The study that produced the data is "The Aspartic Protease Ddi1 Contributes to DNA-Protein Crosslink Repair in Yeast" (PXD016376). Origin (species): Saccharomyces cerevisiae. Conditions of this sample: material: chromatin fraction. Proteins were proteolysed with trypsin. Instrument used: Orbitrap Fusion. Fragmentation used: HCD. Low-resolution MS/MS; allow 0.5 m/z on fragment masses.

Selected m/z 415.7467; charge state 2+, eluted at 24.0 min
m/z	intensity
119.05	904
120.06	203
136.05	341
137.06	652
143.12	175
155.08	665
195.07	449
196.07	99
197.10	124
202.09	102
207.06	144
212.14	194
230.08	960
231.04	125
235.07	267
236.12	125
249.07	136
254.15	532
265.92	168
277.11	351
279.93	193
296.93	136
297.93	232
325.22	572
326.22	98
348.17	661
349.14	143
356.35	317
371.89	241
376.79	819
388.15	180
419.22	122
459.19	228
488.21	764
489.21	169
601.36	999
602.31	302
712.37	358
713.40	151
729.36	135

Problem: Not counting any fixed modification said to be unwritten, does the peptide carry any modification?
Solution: The answer is yes: a heavy SILAC label on K7.

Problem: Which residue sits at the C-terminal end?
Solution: K (lysine).

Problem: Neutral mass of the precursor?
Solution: The calculation (m/z − 1.00728) × 2 returns 829.479 Da.

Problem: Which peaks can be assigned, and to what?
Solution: 155.08 y1, 254.15 y2, 325.22 y3, 488.21 y4, 601.36 y5, 729.36 y6, 230.08 b2, 137.06 y1-H2O, 212.14 b2-H2O, 202.09 a2, 136.05 imm Y, 602.31 y5 iso1

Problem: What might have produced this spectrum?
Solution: TQIYAVK(+8) (secure)

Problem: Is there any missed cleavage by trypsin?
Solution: None.

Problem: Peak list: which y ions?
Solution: y1, y2, y3, y4, y5 and y6.

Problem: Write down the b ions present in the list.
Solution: b2.